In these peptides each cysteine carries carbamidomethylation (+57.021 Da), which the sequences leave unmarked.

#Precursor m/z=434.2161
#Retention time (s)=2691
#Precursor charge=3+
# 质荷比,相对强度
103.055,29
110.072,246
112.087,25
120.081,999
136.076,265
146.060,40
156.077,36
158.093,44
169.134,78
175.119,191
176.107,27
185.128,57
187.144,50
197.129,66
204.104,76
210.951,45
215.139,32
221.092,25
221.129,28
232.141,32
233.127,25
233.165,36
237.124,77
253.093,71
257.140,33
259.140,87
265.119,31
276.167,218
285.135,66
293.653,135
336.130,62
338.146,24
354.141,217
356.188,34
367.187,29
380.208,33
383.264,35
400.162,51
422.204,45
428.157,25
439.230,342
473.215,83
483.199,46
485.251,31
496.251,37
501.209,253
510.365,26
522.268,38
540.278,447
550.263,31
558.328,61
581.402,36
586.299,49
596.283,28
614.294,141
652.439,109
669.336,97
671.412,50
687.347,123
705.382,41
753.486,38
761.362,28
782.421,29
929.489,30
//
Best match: TDHFIFTYTR [99%]
PTMs: none; Molecular formula: C61H85N15O17; Theoretical neutral mass: 1299.6248 Da; Backbone bonds with an ion: 7 of 9; Source protein: Leucine-rich repeat-containing protein 42 (LRRC42, Q9Y546); Protein's organism: Homo sapiens; Order taken from the database: T1-H3
Peak assignments: y(1) (175.119); y(2) (276.167); y(3) (439.230); y(4) (540.278); y(5) (687.347); b(3) (354.141); b(4) (501.209); b(5) (614.294); b(6) (761.362); y(1)-NH3 (158.093); y(2)-NH3 (259.140); y(3)-NH3 (422.204); y(4)-H2O (522.268); y(5)-H2O (669.336); y(6)-H2O (782.421); y(7)-H2O (929.489); b(3)-H2O (336.130); b(4)-H2O (483.199); b(5)-H2O (596.283); a(4) (473.215); a(5) (586.299); internal TY-CO (237.124); internal DH (253.093); internal HF-CO (257.140); internal TY (265.119); internal HF (285.135); internal DHF (400.162); H immonium (110.072); R-NH3 immonium (112.087); F immonium (120.081); Y immonium (136.076)

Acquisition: Origin (species): Homo sapiens. Protein digestion was performed with trypsin. MS2 fragmentation method: HCD.